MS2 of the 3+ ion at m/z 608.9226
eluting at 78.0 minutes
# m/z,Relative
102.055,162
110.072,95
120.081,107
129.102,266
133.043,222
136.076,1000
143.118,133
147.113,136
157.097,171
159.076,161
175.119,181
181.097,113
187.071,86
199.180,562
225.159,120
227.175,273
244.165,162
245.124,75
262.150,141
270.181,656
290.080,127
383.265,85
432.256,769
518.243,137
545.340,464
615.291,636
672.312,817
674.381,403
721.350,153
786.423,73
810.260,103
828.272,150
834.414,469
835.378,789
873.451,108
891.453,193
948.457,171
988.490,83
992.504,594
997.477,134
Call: C[Carbamidomethyl]SSGYSGEYC[Carbamidomethyl]EIGLSR
Assignment confidence: probable, 90%
Matched intensity: 36%
Bond coverage: 7 of 15
Protein match: Low-density lipoprotein receptor-related protein 2 (Lrp2, A2ARV4)
Protein's organism: Mus musculus
Residues whose order the peaks leave open: C1-E8, G13-L14
Identified fragments: y1 (175.119), y2 (262.150), y4 (432.256), y5 (545.340), y6 (674.381), y7 (834.414), y8 (997.477), y2-NH3 (245.124), a1 (133.043), immonium E (102.055), immonium Y (136.076)
Probable co-eluting peptide: GVLLYGPPGC[Carbamidomethyl]GK, charge 2, m/z 609.32; its peaks: y1 (147.113), b2 (157.097), b3 (270.181), b4 (383.265), y6 (615.291), y7 (672.312), y8 (835.378), y9 (948.457)

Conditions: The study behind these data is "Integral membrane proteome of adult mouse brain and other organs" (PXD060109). Sample source (organism): Mus musculus. The sample: genotype: wild type; material: kidney; extract: integral membrane fraction (carbonate-extracted); time: adult. Enzyme used for proteolysis: trypsin.